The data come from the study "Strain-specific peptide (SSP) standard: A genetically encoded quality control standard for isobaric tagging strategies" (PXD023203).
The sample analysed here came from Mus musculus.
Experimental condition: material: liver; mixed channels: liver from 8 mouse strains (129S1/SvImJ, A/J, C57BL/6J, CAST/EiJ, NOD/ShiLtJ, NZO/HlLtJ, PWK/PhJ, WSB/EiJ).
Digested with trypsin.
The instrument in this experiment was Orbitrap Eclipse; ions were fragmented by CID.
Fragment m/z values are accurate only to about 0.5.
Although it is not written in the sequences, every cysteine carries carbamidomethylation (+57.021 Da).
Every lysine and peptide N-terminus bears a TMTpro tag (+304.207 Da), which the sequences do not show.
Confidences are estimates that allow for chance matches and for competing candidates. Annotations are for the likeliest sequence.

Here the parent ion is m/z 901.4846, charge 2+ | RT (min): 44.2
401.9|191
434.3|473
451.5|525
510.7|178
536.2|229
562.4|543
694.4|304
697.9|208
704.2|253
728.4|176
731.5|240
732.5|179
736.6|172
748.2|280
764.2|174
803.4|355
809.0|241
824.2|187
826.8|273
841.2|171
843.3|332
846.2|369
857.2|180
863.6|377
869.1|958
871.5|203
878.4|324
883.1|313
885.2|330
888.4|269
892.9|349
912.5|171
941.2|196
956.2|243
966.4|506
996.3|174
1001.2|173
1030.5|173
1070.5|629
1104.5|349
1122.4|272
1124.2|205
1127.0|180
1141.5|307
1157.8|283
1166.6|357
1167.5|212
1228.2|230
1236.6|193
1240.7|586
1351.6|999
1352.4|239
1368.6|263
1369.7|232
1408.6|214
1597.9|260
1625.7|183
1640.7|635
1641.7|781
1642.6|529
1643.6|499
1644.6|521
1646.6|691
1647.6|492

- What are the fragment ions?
  434.3 b1, 451.5 y1, 536.2 y7++, 562.4 b2, 694.4 y3, 803.4 b5, 892.9 precursor-H2O++, 912.5 y5, 1070.5 y7, 1236.6 b9, 1240.7 y9, 1351.6 b10, 1368.6 y10, 1369.7 y10 M+1

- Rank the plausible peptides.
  {"EQGIASSMQDK": 0.99}

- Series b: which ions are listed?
  b1, b2, b5, b9 and b10.

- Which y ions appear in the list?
  y1, y3, y5, y7, y9 and y10.